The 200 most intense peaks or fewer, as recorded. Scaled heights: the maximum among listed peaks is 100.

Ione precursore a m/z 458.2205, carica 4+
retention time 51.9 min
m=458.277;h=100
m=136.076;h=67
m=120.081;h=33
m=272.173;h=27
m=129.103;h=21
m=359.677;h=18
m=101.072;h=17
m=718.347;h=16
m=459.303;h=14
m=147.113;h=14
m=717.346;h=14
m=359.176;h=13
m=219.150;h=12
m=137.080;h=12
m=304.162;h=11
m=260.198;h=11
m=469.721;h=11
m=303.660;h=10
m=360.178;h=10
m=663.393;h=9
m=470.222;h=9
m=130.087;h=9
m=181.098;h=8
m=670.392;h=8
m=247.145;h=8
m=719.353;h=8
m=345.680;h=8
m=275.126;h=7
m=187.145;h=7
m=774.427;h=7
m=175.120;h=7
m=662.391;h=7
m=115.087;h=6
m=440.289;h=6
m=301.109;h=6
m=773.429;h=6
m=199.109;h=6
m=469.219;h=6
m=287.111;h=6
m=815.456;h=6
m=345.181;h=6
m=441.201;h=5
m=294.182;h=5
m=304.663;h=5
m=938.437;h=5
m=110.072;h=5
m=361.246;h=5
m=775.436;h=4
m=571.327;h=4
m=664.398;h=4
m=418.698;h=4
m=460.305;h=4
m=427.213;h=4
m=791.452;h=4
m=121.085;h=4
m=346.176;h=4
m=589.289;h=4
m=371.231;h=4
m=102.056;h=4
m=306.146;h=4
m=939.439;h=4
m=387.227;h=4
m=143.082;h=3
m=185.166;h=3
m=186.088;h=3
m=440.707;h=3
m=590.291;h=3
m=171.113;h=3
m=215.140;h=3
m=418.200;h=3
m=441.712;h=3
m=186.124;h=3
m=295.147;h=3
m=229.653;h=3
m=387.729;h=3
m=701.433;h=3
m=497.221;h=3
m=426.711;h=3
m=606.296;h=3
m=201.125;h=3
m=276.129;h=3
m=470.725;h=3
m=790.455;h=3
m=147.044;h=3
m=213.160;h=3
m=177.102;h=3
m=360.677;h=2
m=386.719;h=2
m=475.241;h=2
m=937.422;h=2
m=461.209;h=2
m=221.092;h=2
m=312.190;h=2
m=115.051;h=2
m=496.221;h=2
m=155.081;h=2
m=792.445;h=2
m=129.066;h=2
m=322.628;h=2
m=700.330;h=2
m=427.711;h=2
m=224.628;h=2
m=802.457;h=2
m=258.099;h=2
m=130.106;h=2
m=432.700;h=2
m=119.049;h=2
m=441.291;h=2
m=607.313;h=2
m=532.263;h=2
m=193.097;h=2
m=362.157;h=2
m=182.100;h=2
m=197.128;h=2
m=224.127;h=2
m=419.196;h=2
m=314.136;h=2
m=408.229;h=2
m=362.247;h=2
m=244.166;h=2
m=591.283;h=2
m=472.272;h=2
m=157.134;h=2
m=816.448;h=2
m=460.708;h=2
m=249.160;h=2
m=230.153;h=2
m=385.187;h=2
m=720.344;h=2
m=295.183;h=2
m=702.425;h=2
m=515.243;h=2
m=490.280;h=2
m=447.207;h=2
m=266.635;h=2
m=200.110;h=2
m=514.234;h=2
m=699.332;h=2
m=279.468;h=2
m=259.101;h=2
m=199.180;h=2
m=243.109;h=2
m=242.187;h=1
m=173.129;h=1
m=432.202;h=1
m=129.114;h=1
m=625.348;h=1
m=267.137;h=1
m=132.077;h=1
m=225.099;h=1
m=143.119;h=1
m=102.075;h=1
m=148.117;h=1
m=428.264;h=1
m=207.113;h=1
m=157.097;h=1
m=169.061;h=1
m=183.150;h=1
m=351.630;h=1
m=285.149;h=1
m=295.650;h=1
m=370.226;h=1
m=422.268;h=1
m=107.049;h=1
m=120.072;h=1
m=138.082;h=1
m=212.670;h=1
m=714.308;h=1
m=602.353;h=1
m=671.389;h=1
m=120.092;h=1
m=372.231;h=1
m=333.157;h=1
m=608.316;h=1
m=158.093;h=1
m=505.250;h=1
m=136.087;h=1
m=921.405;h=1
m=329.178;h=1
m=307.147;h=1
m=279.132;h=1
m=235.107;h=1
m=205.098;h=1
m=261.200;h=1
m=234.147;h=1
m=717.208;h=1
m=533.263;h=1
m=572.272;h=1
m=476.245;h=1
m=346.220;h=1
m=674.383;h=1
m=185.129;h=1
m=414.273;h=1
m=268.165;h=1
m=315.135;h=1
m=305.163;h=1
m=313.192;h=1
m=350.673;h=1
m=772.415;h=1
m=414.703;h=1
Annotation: {"175.120": "y1", "304.162": "y2", "418.200": "y3", "475.241": "b4", "717.346": "b6", "359.176": "b6++", "440.707": "b7++", "514.234": "b8++", "158.093": "y1-NH3", "700.330": "b6-NH3", "350.673": "b6-NH3++", "432.202": "b7-NH3++", "101.072": "imm(Q)", "102.056": "imm(E)", "129.114": "imm(R)", "136.076": "imm(Y)", "102.075": "imm(Q) M+1", "137.080": "imm(Y) M+1", "138.082": "imm(Y) M+2", "305.163": "y2 M+1", "476.245": "b4 M+1"}
Likeliest peptide: KM(ox)AQELYM(ox)EQKNER
Confidence: 90%
Modifications: oxidation on M2 and oxidation on M8; Formula: C75H124N22O27S2; Share of listed intensity explained: 18%; Bonds covered: 7 of 13; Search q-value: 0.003; From protein: Eukaryotic translation initiation factor 3 subunit B (EIF3B, P55884); Position in protein: 762-775; Organism: Homo sapiens; Order taken from the database: K1-Q4, E5-L6, E9-K11

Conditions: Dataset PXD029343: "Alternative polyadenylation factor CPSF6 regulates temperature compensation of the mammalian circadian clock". The sample is from Homo sapiens. Recorded for this sample: strain: U-2 OS; material: cells. The proteins underwent trypsin digestion. Recorded with HCD fragmentation (instrument: Q Exactive HF).